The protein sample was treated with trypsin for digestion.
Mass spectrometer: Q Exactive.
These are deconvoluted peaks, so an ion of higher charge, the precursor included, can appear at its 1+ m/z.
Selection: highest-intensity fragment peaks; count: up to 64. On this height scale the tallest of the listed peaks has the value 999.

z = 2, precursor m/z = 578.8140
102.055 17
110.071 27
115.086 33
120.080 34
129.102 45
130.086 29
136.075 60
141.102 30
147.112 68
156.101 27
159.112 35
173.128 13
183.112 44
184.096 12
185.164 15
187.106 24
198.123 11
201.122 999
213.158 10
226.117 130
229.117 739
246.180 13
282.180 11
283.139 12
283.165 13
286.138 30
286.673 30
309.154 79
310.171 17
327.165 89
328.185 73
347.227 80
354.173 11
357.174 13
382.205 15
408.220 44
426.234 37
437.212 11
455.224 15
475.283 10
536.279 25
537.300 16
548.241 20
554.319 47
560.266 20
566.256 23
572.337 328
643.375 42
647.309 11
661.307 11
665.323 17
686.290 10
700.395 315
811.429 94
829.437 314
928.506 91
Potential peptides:
* DLVEGAPQTVK (0.99)
Chemical formula: C50H85N13O18; Matched intensity: 85%; Backbone bonds with an ion: 9 of 10; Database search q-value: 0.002
Labelled peaks: immonium E (102.06) | y1-H2O (129.10) | y1-NH3 (130.09) | y1 (147.11) | LV-CO internal (185.16) | PQ-CO internal (198.12) | a2 (201.12) | LV internal (213.16) | PQ internal (226.12) | b2 (229.12) | y2 (246.18) | VEG internal (286.14) | y5 2+ (286.67) | PQT-H2O internal (309.15) | b3-H2O (310.17) | PQT internal (327.17) | b3 (328.19) | y3 (347.23) | GAPQ internal (354.17) | VEGA internal (357.17) | PQTV internal (426.23) | y4 (475.28) | y5 (572.34) | y6 (643.38) | y7 (700.40) | y8-H2O (811.43) | y8 (829.44) | y9 (928.51)